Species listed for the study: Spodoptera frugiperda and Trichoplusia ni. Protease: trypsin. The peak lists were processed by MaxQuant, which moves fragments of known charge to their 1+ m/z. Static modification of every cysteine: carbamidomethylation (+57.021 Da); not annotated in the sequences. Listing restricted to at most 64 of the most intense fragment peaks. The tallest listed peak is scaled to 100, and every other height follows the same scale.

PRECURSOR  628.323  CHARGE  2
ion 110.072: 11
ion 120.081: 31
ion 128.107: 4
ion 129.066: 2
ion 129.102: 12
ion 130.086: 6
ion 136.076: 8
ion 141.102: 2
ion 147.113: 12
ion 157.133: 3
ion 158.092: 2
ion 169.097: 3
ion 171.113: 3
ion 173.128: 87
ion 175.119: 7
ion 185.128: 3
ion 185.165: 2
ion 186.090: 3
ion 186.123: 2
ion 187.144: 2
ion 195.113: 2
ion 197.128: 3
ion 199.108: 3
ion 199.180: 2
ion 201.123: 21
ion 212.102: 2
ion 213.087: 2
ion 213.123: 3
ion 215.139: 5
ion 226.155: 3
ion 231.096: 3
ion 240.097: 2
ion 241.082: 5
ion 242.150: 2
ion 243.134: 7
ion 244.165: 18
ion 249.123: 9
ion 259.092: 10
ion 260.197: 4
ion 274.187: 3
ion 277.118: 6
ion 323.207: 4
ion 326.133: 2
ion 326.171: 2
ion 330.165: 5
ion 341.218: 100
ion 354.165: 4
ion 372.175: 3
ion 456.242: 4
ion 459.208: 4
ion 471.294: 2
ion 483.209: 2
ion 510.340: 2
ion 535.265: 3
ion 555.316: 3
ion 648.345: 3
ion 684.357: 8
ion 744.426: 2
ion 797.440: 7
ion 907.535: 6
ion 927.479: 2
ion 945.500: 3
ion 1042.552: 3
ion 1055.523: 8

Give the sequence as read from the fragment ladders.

Taking the precursor at m/z 628.323 with its charge of 2+, we get a neutral mass of 1254.631 Da.

y series read C-terminus first; origin at water plus a proton (19.018):
y1 147.113: +128.095 = K
y2 244.165: +97.052 = P
y3 341.218: +97.053 = P
y4 456.242: +115.024 = D
y5 555.316: +99.074 = V
y6 684.357: +129.041 = E
y7 797.440: +113.083 = L/I
y9 1055.523: +258.083 = tentatively E + E
What is left from the last y ion to MH+: 200.12 = perhaps L/I + S, or T + V (order unknown)

From a start of one proton (1.007), the b ions read from the N-terminal end:
b2 201.123: +200.116 = perhaps L/I + S, or T + V (order unknown)
b3 330.165: +129.042 = E
b4 459.208: +129.043 = E

Together the steps give [gap 200.116]EELEVDPPK, with each open stretch written as its mass. Leu and Ile weigh the same, so both are written L.

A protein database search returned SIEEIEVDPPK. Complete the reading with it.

200.116 = SI (calculated 200.116)
Peptide mass: 1254.634 Da (calculated).

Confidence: 99%
Fragment matches: 147.11: y(1) | 244.17: y(2) | 341.22: y(3) | 456.24: y(4) | 555.32: y(5) | 684.36: y(6) | 797.44: y(7) | 1055.52: y(9) | 201.12: b(2) | 330.17: b(3) | 459.21: b(4) | 129.10: y(1)-18 | 130.09: y(1)-17 | 226.16: y(2)-18 | 323.21: y(3)-18 | 173.13: a(2) | 195.11: internal PP | 213.09: internal DP | 215.14: internal IE-28 | 231.10: internal EE-28 | 241.08: internal EE-18 | 243.13: internal IE | 259.09: internal EE | 354.17: internal IEE-18 | 372.18: internal IEE